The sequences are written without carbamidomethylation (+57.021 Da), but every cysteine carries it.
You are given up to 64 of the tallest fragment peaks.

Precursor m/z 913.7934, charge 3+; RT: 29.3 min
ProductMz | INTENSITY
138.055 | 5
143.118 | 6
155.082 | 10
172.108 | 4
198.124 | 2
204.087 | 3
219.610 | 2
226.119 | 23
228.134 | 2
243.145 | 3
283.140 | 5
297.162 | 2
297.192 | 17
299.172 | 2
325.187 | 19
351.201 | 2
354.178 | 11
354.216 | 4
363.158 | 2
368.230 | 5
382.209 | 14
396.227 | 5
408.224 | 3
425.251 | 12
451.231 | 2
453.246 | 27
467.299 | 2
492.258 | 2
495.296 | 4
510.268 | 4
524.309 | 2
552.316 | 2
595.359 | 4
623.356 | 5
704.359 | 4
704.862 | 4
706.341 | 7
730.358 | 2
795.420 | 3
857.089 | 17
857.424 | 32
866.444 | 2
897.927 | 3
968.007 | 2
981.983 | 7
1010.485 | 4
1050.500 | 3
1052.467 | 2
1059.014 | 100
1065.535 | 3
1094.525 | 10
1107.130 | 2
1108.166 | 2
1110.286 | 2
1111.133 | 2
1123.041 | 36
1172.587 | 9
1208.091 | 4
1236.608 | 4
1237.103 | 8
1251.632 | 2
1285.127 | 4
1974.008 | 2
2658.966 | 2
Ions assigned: 795.420 (y9), 866.444 (y10), 1065.535 (y13), 1251.632 (y15), 704.359 (y16++), 897.927 (y21++), 981.983 (y23++), 1010.485 (y24++), 1059.014 (y25++), 1094.525 (y26++), 1123.041 (y27++), 1172.587 (y28++), 1208.091 (y29++), 1236.608 (y30++), 1285.127 (y31++), 857.089 (y31+++), 325.187 (b4), 396.227 (b5), 495.296 (b6), 552.316 (b7), 623.356 (b8), 1050.500 (y25-NH3++), 143.118 (a2), 297.192 (a4), 368.230 (a5), 467.299 (a6), 595.359 (a8), 155.082 (int. PG), 226.119 (int. PGA), 228.134 (int. GAV), 283.140 (int. GAPG), 299.172 (int. AVGA), 382.209 (int. PGAVG), 451.231 (int. PGPAGA), 453.246 (int. PGAVGA), 704.862 (y16++ M+1), 857.424 (y31+++ M+1), 1237.103 (y30++ M+1)
Putative peptide: GIPGAVGAPGPAGASGDRGEAGAAGPSGPAGPR
Confidence: 90%
Alternatives: n/a
Precursor error: +3.6 ppm
Backbone bonds with an ion: 15 of 32
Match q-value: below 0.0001
Source protein: Collagen alpha-2(I) chain (Col1a2, Q01149)
Taxon: Mus musculus
Observed mass: 2738.358 Da

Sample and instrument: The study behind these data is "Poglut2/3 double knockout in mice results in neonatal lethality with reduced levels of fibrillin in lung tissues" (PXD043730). In terms of species, the sample is from Mus musculus. Digestion: trypsin. Instrument used: Q Exactive. Fragmentation used: HCD.